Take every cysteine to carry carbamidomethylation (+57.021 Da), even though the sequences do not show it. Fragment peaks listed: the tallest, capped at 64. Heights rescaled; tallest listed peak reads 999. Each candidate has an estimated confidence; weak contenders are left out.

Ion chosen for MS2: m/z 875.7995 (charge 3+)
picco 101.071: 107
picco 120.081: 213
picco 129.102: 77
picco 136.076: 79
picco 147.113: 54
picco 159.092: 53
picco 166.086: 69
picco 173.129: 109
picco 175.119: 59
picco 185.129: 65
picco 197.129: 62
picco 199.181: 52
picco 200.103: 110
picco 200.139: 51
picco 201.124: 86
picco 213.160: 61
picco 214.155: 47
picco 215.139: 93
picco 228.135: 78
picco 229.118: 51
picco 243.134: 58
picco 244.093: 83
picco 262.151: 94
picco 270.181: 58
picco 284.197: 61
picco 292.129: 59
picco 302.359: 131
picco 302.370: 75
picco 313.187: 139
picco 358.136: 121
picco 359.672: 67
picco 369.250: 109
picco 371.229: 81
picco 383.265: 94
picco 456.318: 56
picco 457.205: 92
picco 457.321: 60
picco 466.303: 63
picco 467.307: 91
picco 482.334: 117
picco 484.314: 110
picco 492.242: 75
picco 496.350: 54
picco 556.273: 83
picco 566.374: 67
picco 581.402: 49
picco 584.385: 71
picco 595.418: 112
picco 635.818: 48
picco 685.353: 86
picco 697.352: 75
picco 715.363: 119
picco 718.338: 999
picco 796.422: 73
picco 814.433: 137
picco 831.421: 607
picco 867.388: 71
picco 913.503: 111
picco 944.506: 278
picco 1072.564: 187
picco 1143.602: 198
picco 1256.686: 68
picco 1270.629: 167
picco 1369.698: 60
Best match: LTGQESVVVNAGDVLAQILPETESR (99%)
Elemental formula: C112H189N31O41 | Theoretical neutral mass: 2624.3657 Da | Precursor error: +4.2 ppm | Bond coverage: 14 of 24 | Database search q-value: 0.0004
Marked peaks:
175.119 → y1+
262.151 → y2+
492.242 → y4+
718.338 → y6+
359.672 → y6++
831.421 → y7+
944.506 → y8+
1072.564 → y9+
1143.602 → y10+
1256.686 → y11+
215.139 → b2+
715.363 → b7+
814.433 → b8+
913.503 → b9+
1270.629 → b13+
1369.698 → b14+
197.129 → b2-H2O+
697.352 → b7-H2O+
796.422 → b8-H2O+
185.129 → LA internal
200.103 → AQ internal
213.160 → VL internal
244.093 → AGD internal
284.197 → VLA internal
313.187 → VVN internal
358.136 → NAGD internal
101.071 → imm(Q)

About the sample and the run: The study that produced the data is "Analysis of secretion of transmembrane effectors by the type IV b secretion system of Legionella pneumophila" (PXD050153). The sample was obtained from Legionella pneumophila. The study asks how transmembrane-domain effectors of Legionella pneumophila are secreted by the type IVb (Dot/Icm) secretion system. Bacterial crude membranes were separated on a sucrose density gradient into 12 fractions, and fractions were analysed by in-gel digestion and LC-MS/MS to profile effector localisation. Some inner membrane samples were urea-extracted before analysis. Cleavage enzyme: trypsin. Fragment spectra were generated by HCD and measured on Q Exactive.